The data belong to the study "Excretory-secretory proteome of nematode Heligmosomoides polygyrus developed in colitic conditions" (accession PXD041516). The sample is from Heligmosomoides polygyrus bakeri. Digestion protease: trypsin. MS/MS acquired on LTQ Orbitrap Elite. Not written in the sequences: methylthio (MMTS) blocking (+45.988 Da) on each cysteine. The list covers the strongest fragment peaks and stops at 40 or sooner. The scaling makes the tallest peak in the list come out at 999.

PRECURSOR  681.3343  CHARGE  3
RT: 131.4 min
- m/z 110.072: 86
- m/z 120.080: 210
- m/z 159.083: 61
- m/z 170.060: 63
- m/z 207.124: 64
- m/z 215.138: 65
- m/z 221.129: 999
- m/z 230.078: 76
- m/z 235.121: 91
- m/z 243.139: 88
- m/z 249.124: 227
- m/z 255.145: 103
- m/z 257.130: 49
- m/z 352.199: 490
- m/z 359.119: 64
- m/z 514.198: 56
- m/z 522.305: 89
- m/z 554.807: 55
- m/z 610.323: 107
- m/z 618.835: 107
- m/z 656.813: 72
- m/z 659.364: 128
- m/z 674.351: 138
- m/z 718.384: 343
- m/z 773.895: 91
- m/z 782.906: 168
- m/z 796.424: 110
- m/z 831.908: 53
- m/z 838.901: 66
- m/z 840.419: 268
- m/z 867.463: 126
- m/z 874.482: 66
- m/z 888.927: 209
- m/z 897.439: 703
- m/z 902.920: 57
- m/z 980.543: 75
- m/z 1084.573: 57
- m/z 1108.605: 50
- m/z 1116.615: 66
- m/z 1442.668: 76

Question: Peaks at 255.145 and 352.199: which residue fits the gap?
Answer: Observed difference: 97.054. Matching residue: proline (P). Residue mass: 97.053.

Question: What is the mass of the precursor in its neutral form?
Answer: 2040.981 Da, obtained as 3 × (m/z − 1.00728).

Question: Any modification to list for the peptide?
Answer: Nope.

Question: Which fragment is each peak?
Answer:
y2 +HV	255.145
y3 +P	352.199
y5 +GL	522.305
y6 +H	659.364
y7 +H	796.424
y8 +A	867.463
y9 +L	980.543
y10 +Q	1108.605
y10++	554.807
y11++ +Q	618.835
y13++ +AQ	718.384
y14++ +E	782.906
y15++ +D	840.419
y16++ +N	897.439
b2 +TF	249.124
y11-NH3++	610.323
y12-NH3++	674.351
y14-H2O++	773.895
y15-NH3++	831.908
y16-NH3++	888.927
a2	221.129
int. PH-CO	207.124
int. ND	230.078
int. PH	235.121
int. NDE	359.119
H immonium	110.072
F immonium	120.080

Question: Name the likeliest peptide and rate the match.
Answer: TFNDEAQQQLAHHGLPHV
Posterior probability: 99%

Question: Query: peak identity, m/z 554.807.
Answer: m/z 554.807 is due to y10++, that is, the last 10 residues (QLAHHGLPHV), charge 2+.

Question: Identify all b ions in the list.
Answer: b2.